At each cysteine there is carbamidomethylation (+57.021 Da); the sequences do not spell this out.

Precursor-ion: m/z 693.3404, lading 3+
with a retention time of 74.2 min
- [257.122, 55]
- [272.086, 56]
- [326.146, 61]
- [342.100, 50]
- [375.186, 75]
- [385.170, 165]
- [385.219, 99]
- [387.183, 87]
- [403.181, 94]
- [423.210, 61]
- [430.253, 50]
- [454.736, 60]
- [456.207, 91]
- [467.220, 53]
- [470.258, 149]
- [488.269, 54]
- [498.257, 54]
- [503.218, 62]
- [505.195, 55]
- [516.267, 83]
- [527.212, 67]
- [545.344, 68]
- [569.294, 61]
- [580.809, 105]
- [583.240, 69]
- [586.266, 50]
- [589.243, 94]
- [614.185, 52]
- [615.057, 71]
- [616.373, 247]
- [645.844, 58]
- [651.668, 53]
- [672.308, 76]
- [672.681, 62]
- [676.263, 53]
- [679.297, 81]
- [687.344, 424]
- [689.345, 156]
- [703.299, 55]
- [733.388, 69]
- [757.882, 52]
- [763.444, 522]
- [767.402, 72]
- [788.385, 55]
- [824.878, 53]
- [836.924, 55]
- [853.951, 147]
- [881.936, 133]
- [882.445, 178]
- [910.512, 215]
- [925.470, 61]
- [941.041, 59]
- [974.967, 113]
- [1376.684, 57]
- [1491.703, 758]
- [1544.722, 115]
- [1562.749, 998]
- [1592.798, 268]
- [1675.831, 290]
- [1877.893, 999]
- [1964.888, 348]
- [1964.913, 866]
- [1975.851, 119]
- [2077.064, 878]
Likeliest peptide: LSDSLADSESYFFAEIKR, probability 0.99
Mods: none; Chemical formula: C93H140N22O32; Theoretical neutral mass: 2077.0004 Da; Intensity explained: 61%; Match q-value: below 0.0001; Stretches of unproven order: S8-E9, S10-Y11, E15-R18
Ion assignments: 375.186 is a4 | 385.170 is b4-H2O | 403.181 is b4 | 488.269 is a5 | 498.257 is b5-H2O | 516.267 is b5 | 527.212 is internal ESYF | 545.344 is y4 | 569.294 is b6-H2O | 580.809 is y9 2+ | 616.373 is y5 | 687.344 is precursor-H2O 3+ | 763.444 is y6 | 881.936 is y15 2+ | 882.445 is y15 2+ M+1 | 910.512 is y7 | 1376.684 is y11 | 1491.703 is y12 | 1544.722 is y13-H2O | 1562.749 is y13 | 1675.831 is y14 | 1877.893 is y16 | 1964.913 is y17

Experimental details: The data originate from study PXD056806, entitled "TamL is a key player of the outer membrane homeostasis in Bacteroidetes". In terms of species, the sample is from Flavobacterium johnsoniae. Recorded for this sample: medium: CYE medium. Digestion was done with trypsin. Analysis was carried out on timsTOF Pro.